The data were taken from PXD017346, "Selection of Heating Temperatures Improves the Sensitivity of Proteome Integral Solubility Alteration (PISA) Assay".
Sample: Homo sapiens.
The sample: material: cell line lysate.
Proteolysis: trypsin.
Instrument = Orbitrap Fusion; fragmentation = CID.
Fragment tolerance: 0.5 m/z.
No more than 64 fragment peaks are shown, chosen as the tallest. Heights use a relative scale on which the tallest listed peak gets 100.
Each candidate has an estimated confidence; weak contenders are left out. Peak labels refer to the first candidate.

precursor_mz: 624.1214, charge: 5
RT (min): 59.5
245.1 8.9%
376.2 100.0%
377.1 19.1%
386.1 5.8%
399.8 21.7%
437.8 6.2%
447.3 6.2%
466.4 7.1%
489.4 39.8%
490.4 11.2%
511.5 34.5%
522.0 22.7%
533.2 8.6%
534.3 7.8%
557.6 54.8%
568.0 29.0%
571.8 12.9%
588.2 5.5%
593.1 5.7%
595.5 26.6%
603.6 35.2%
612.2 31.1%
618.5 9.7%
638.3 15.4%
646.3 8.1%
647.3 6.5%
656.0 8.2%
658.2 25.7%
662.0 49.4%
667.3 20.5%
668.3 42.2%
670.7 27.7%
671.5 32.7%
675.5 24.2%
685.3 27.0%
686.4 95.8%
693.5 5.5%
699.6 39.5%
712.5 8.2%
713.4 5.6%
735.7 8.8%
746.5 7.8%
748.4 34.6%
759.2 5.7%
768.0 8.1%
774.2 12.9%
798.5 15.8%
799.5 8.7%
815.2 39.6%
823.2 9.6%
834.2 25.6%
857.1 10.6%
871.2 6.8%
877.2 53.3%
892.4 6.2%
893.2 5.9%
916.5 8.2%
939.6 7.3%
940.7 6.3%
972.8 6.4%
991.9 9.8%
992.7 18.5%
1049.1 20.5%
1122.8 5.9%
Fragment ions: 376.2 (y1+ +K(+229.16)); 489.4 (y2+ +L); 245.1 (y2++); 618.5 (y3+ +E); 675.5 (y4+ +G); 746.5 (y5+ +A); 437.8 (y6++ +Q); 511.5 (y7++ +F); 568.0 (y8++ +L); 603.6 (y9++ +A); 685.3 (b5+); 798.5 (b6+ +I); 399.8 (b6++); 735.7 (b12++); 857.1 (b14++ +QD); 892.4 (b15++ +A); 991.9 (b17++ +QA); 667.3 (b5-H2O+ or y10++); 377.1 (y1+ 13C); 490.4 (y2+ 13C)
Assignment: (+229.16)-DPDAGIDEAQVEQDAQALFQAGELK(+229.16) - confident
Mods: a TMT 6/10/11-plex tag on the N-terminus and a TMT 6/10/11-plex tag on K25 | Molecular formula: C129[13C]8H216N32[15N]2O48 | Explained intensity: 34% | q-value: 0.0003